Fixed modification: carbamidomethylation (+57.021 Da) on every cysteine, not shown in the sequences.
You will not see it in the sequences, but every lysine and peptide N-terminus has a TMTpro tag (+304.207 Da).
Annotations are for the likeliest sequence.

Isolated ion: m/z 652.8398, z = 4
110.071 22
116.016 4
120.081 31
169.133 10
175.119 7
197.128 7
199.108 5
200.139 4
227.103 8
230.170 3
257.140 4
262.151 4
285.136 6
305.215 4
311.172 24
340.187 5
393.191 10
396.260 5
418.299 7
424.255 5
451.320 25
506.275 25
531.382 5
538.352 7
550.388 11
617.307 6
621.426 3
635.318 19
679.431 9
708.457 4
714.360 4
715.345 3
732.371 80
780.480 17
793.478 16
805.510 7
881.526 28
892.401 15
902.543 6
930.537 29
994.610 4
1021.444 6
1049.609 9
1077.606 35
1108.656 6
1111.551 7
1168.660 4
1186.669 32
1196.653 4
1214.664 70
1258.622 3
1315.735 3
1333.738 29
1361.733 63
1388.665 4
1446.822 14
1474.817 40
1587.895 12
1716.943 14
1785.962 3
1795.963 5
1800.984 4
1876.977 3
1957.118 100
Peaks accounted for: 175.119 y1 | 262.151 y2 | 393.191 y3 | 506.275 y4 | 635.318 y5 | 732.371 y6 | 892.401 y7 | 1021.444 y8 | 418.299 b1 | 531.382 b2 | 793.478 b4 | 930.537 b5 | 1077.606 b6 | 1214.664 b7 | 1361.733 b8 | 1474.817 b9 | 1587.895 b10 | 1716.943 b11 | 1876.977 b12 | 617.307 y5-18 | 714.360 y6-18 | 715.345 y6-17 | 1196.653 b7-18 | 902.543 a5 | 1049.609 a6 | 1186.669 a7 | 1333.738 a8 | 1446.822 a9 | 199.108 int. PE-28 | 227.103 int. PE | 257.140 int. HF-28 | 285.136 int. HF | 340.187 int. PEL | 110.071 imm(H) | 120.081 imm(F) | 305.215 intact tag
First choice: IIFDHFHFLLECPELMSR
Match confidence: 99%
Mods: only the fixed ones
Chemical formula: C115[13C]7H183N27[15N]2O30S2
Cleavages seen: 16 of 17
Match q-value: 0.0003
Precursor neutral mass: 2607.330 Da
Stretches of unproven order: F3-D4

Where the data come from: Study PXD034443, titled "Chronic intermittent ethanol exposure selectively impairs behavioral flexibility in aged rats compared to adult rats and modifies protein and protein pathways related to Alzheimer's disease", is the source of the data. The sample was prepared from Rattus norvegicus. The sample: material: hippocampus; time: aged (70 weeks old at start); tmt mix: ethanol gavage and water gavage rats; fraction: 15. Protease: trypsin. The mass spectrometer was Q Exactive HF.